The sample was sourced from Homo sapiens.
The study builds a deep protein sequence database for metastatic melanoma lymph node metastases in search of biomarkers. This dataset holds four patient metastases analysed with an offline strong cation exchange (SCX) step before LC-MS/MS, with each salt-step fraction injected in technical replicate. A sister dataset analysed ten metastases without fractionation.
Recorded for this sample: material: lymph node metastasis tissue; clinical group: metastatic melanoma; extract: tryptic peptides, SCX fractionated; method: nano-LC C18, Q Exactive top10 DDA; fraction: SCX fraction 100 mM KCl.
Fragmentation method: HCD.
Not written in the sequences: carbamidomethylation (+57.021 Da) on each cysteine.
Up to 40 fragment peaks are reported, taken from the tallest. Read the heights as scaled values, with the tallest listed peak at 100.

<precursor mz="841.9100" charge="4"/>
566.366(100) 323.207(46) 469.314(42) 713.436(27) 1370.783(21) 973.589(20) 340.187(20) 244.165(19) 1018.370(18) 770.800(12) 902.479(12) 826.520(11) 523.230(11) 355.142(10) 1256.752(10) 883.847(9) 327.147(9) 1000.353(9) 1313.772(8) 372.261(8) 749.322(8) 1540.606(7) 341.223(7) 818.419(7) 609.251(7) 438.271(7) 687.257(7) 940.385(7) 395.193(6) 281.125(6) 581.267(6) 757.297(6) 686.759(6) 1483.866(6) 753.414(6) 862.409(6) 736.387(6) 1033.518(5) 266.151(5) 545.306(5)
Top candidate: (carb)-ERKCCVECPPCPAPPVAGPSVFLFPPKPK (90%)
Mods: carbamylation on the N-terminus
Monoisotopic mass: 3363.6389 Da
Precursor error: -8.3 ppm
Species: Homo sapiens
Observed mass: 3363.611 Da
Peak annotations:
- y5, 566.366
- internal PPK, 323.207
- y4, 469.314
- y6, 713.436
- y8, 973.589
- y2, 244.165
- y7, 826.520
- internal PPCPA, 523.230
- internal CPP, 355.142
- y11, 1256.752
- y12, 1313.772
- y3, 372.261
- y14, 1483.866
- internal PAP, 266.151